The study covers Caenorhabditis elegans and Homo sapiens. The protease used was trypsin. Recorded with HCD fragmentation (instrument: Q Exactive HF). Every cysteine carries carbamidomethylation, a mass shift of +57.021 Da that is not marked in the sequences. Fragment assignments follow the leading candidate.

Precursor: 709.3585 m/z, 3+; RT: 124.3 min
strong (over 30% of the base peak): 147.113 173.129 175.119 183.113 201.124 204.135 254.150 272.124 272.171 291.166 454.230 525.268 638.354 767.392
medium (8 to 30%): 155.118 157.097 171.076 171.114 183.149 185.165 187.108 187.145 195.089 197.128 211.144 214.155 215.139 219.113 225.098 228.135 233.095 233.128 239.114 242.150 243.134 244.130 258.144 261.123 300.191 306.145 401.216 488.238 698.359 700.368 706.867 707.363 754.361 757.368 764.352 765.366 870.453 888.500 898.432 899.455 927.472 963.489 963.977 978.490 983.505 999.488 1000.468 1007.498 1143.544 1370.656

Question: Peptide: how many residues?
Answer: It contains 21 residues.

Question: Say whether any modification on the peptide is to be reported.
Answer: No.

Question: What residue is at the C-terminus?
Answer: Lysine, K.

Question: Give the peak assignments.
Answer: 147.11 -> y1 +K; 204.14 -> y2 +G; 291.17 -> y3 +S; 454.23 -> y4 +Y; 525.27 -> y5 +A; 638.35 -> y6 +L; 767.39 -> y7 +E; 898.43 -> y8 +M; 999.49 -> y9 +T; 1143.54 -> y11 +GS; 1370.66 -> y14 +GGL; 754.36 -> y15++ +H; 963.49 -> y19++; 201.12 -> b2 +LS; 870.45 -> b9; 187.11 -> y2-NH3; 183.11 -> b2-H2O; 254.15 -> b3-H2O; 401.22 -> b4-H2O; 173.13 -> a2; 171.11 -> int(GL); 195.09 -> int(HG); 215.14 -> int(EL-CO); 219.11 -> int(AF); 228.14 -> int(GGL); 233.10 -> int(TM); 239.11 -> int(TH); 243.13 -> int(EL); 258.14 -> int(LGS); 306.15 -> int(SAF)

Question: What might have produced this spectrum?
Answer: LSAFVTHGGLGSTMELAYSGK, 99%

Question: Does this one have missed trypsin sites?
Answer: It has none.

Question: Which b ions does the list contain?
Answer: b2 and b9.

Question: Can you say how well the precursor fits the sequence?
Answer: With a calculated m/z of 709.3577, the error comes to +1.1 ppm.